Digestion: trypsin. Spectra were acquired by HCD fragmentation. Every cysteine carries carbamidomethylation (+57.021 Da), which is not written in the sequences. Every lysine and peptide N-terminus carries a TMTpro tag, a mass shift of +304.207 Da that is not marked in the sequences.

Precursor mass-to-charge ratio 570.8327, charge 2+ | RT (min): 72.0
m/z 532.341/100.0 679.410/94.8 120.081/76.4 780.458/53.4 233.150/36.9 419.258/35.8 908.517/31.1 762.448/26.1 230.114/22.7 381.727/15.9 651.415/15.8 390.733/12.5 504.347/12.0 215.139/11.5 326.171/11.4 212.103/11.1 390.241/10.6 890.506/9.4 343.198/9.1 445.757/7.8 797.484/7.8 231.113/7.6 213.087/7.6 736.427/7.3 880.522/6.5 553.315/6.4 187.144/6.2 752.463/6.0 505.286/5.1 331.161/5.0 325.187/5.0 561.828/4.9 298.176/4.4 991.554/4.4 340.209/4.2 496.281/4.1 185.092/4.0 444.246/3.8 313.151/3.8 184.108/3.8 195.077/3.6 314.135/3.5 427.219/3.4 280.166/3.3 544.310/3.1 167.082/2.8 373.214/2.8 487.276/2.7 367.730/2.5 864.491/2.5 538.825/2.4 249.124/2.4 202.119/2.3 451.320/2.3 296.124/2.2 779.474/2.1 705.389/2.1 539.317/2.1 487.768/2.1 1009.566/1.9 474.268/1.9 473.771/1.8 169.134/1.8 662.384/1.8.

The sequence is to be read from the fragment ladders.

The precursor at m/z 570.8327, charge 2+, has a neutral mass of 1139.651 Da.

Starting from a proton (1.007), the b series reads from the N-terminus:
b1 419.258: +418.251 = N with the terminal +304.21
b2 532.341: +113.083 = L/I
b3 679.410: +147.069 = F
b4 780.458: +101.048 = T
b5 908.517: +128.059 = Q
b6 1009.566: +101.049 = T
MH+ less water exceeds the last b ion by 113.08, corresponding to L/I

The spectrum matches NLFTQTL, whose calculated mass is 1139.651 Da. These steps cannot tell L from I.

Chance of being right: 99%
Peak identities: [(120.081, "F immonium"), (202.119, "int TQ-CO"), (212.103, "int TQ-H2O"), (215.139, "y2-H2O"), (230.114, "int TQ"), (231.113, "int FT-H2O"), (233.150, "y2"), (249.124, "int FT"), (313.151, "int TQT-H2O"), (331.161, "int TQT"), (343.198, "y3-H2O"), (419.258, "b1"), (444.246, "y4-H2O"), (504.347, "a2"), (532.341, "b2"), (561.828, "p-H2O^2"), (651.415, "a3"), (662.384, "b3-NH3"), (679.410, "b3"), (752.463, "a4"), (762.448, "b4-H2O"), (780.458, "b4"), (880.522, "a5"), (890.506, "b5-H2O"), (908.517, "b5"), (991.554, "b6-H2O"), (1009.566, "b6")]